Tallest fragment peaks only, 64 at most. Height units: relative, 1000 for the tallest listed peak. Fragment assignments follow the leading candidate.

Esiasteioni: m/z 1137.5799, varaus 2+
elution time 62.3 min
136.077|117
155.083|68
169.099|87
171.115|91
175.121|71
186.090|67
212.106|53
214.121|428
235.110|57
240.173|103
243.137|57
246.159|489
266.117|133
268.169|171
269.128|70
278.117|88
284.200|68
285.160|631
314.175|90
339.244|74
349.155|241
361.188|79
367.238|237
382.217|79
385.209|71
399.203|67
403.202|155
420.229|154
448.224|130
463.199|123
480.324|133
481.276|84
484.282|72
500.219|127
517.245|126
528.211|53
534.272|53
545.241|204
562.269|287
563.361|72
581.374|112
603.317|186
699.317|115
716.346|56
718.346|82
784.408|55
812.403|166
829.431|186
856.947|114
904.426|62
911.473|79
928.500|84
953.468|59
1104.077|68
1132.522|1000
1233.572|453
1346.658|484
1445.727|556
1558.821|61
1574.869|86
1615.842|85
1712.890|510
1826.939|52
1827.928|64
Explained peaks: y1 = 175.121; y2 = 246.159; y3 = 361.188; y5 = 603.317; y6 = 718.346; y7 = 904.426; y9 = 1132.522; y10 = 1233.572; y11 = 1346.658; y12 = 1445.727; y13 = 1558.821; y14 = 1615.842; y15 = 1712.890; y15(2+) = 856.947; y16 = 1826.939; b2 = 214.121; b3 = 285.160; b4 = 448.224; b5 = 562.269; b7 = 716.346; b8 = 829.431; b9 = 928.500; b5-17 = 545.241; b7-17 = 699.317; b8-17 = 812.403; b9-17 = 911.473; a4 = 420.229; a5 = 534.272; int(PG) = 155.083; int(GI) = 171.115; int(NA) = 186.090; int(NP) = 212.106; int(AY) = 235.110; int(EI) = 243.137; int(PGI) = 268.169; int(NPG) = 269.128; int(YN) = 278.117; int(NAY) = 349.155; int(PGIV) = 367.238; int(NAYN) = 463.199; int(PGIVL) = 480.324; int(PGIVLT) = 581.374; imm(Y) = 136.077; y16 M+1 = 1827.928
Ranking:
#1 VNAYNPGIVLTPMWDEIDAR (secure)
Mods: none
Molecular formula: C102H156N26O31S
Error: +13.3 ppm
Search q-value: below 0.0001
Residues the ladder does not order: V1-N2, P12-M13, E16-I17

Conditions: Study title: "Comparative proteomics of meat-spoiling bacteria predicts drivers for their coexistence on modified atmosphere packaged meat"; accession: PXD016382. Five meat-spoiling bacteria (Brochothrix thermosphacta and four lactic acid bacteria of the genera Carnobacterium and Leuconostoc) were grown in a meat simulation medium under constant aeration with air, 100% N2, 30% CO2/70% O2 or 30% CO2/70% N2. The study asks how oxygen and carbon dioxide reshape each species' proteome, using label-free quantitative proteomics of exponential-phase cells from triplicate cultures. Sample details: material: bacterial cells; medium: meat simulation medium; time: exponential growth phase. The protease used was trypsin. Acquired on Q Exactive HF-X with HCD.